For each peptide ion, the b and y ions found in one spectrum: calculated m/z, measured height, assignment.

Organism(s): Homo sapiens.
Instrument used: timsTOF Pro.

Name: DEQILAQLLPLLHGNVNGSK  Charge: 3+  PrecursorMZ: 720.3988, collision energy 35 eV
1) [568.315]=1000 [y11^2+]
2) [486.219]=642 [b4]
3) [837.489]=632 [y16^2+]
4) [373.135]=559 [b3]
5) [780.946]=549 [y15^2+]
6) [624.857]=451 [y12^2+]
7) [405.209]=402 [y4]
8) [504.278]=392 [y5]
9) [406.704]=368 [y8^2+]
10) [681.399]=363 [y13^2+]
11) [670.341]=358 [b6]
12) [894.031]=353 [y17^2+]
13) [958.060]=333 [y18^2+]
14) [745.428]=328 [y14^2+]
15) [675.342]=279 [y7]
16) [599.304]=255 [b5]
17) [463.246]=250 [y9^2+]
18) [1489.849]=221 [y14]
19) [812.401]=211 [y8]
20) [798.399]=196 [b7]
21) [1038.569]=196 [y10]
22) [245.077]=181 [b2]
23) [911.483]=167 [b8]
24) [291.166]=157 [y3]
25) [618.321]=152 [y6]
26) [925.485]=132 [y9]
27) [1248.706]=127 [y12]
28) [1024.567]=108 [b9]
29) [1135.622]=108 [y11]

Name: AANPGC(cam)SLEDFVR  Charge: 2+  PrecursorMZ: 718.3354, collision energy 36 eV
1) [421.256]=1000 [y3]
2) [778.409]=800 [y6]
3) [865.441]=671 [y7]
4) [1179.546]=614 [y10]
5) [665.325]=586 [y5]
6) [1082.494]=514 [y9]
7) [1025.472]=500 [y8]
8) [536.283]=143 [y4]

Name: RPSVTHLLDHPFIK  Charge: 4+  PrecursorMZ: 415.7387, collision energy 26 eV
1) [510.285]=1000 [b9^2+]
2) [396.230]=720 [b7^2+]
3) [504.318]=691 [y4]
4) [341.193]=628 [b3]
5) [339.688]=577 [b6^2+]
6) [560.319]=509 [y9^2+]
7) [641.377]=417 [y5]
8) [541.309]=406 [b5]
9) [869.488]=354 [y7]
10) [407.265]=343 [y3]
11) [757.417]=303 [b13^2+]
12) [252.663]=297 [y4^2+]
13) [791.452]=274 [b7]
14) [678.368]=263 [b6]
15) [578.815]=257 [b10^2+]
16) [1019.563]=251 [b9]
17) [254.161]=234 [b2]
18) [260.197]=234 [y2]
19) [904.536]=143 [b8]
20) [440.262]=137 [b4]
21) [982.572]=57 [y8]

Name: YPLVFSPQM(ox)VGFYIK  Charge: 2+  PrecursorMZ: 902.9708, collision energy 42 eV
1) [473.276]=1000 [b4]
2) [374.207]=658 [b3]
3) [260.197]=470 [y2]
4) [261.123]=436 [b2]
5) [423.260]=429 [y3]
6) [620.344]=416 [b5]
7) [1332.666]=362 [y11]
8) [627.350]=342 [y5]
9) [1185.597]=315 [y10]
10) [1079.523]=302 [b9]
11) [1544.818]=275 [y13]
12) [1098.565]=262 [y9]
13) [1382.681]=262 [b12]
14) [1431.734]=242 [y12]
15) [726.419]=228 [y6]
16) [1001.512]=228 [y8]
17) [570.329]=195 [y4]
18) [707.376]=181 [b6]
19) [873.454]=168 [y7]
20) [804.429]=74 [b7]
21) [932.488]=74 [b8]

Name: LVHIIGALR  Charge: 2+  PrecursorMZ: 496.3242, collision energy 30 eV
1) [529.346]=1000 [y5]
2) [642.430]=408 [y6]
3) [416.262]=334 [y4]
4) [779.489]=224 [y7]
5) [350.219]=214 [b3]
6) [463.303]=100 [b4]
7) [359.240]=96 [y3]
8) [576.387]=74 [b5]
9) [704.445]=72 [b7]
10) [633.408]=63 [b6]